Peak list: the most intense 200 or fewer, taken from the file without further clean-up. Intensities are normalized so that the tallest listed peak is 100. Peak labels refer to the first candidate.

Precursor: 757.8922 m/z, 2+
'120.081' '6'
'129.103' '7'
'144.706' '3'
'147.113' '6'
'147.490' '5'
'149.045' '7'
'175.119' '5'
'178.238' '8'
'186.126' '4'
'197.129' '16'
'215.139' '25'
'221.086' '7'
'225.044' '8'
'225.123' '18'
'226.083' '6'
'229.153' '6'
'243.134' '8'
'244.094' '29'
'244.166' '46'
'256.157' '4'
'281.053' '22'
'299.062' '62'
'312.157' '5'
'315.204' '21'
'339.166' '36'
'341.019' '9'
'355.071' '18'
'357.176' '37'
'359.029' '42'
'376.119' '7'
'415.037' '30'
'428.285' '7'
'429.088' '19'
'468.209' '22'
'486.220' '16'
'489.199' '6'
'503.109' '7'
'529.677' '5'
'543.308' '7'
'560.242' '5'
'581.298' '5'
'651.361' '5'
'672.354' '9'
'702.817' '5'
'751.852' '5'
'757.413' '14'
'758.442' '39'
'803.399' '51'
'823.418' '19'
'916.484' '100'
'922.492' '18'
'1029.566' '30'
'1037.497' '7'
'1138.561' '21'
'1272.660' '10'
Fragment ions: 147.113: y1 +K | 244.166: y2 +P | 315.204: y3 +A | 428.285: y4 +I | 543.308: y5 +D | 672.354: y6 +E | 803.399: y7 +M | 916.484: y8 +I | 1029.566: y9 +I | 1272.660: y11 +NE | 243.134: b2 +EL | 357.176: b3 +N | 486.220: b4 +E | 129.103: y1-H2O | 225.123: b2-H2O | 339.166: b3-H2O | 468.209: b4-H2O | 581.298: b5-H2O | 215.139: a2 | 226.083: internal NE-H2O | 244.094: internal NE | 376.119: internal MED | 489.199: internal IMED
Putative peptide: ELNEIIMEDIAPK
How sure: 99%
PTMs: none | Chemical formula: C66H111N15O23S | Calculated monoisotopic mass: 1513.7698 Da | Error: +0.0 ppm | Cleavages seen: 11 of 12 | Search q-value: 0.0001 | Source protein: Structural maintenance of chromosomes protein (LOC113492451, A0A7E5VBM4) | Residues: 194-206 | Protein's organism: Trichoplusia ni | Neutral mass: 1513.770 Da | Residues whose order the peaks leave open: E1-L2

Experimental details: Species listed for the study: Spodoptera frugiperda and Trichoplusia ni. Proteins were subjected to digestion with trypsin. Fragment m/z values are singly charged equivalents where a charge could be assigned, and as recorded otherwise.